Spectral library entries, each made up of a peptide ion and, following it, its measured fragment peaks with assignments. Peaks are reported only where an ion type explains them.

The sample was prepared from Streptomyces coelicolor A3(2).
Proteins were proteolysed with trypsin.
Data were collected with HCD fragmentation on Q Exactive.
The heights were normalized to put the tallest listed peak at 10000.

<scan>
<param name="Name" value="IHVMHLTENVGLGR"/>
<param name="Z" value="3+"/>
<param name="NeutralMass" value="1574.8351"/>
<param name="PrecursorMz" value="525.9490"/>
<ions>
  <Peak m_z="102.055" int="217" ann="imm E"/>
  <Peak m_z="110.071" int="10000" ann="imm H"/>
  <Peak m_z="112.086" int="306" ann="imm R-NH3"/>
  <Peak m_z="158.091" int="1338" ann="y1-NH3"/>
  <Peak m_z="175.118" int="1799" ann="y1"/>
  <Peak m_z="209.139" int="1438" ann="internal HV-CO"/>
  <Peak m_z="215.112" int="801" ann="y2-NH3"/>
  <Peak m_z="223.154" int="1279" ann="a2"/>
  <Peak m_z="232.139" int="410" ann="y2"/>
  <Peak m_z="237.132" int="1102" ann="internal HV"/>
  <Peak m_z="251.148" int="3442" ann="b2"/>
  <Peak m_z="269.104" int="1473" ann="internal MH"/>
  <Peak m_z="309.660" int="345" ann="b5^2+"/>
  <Peak m_z="345.221" int="237" ann="y3"/>
  <Peak m_z="350.214" int="1494" ann="b3"/>
  <Peak m_z="368.173" int="1236" ann="internal HVM"/>
  <Peak m_z="385.214" int="328" ann="y4-NH3"/>
  <Peak m_z="402.242" int="2969" ann="y4"/>
  <Peak m_z="481.249" int="231" ann="b8^2+"/>
  <Peak m_z="501.311" int="862" ann="y5"/>
  <Peak m_z="505.228" int="798" ann="internal HVMH"/>
  <Peak m_z="615.353" int="1564" ann="y6"/>
  <Peak m_z="618.314" int="858" ann="b5"/>
  <Peak m_z="727.363" int="250" ann="y7-NH3"/>
  <Peak m_z="744.398" int="1357" ann="y7"/>
  <Peak m_z="845.436" int="2262" ann="y8"/>
  <Peak m_z="958.518" int="875" ann="y9"/>
</ions>
</scan>
Est. probability: 99%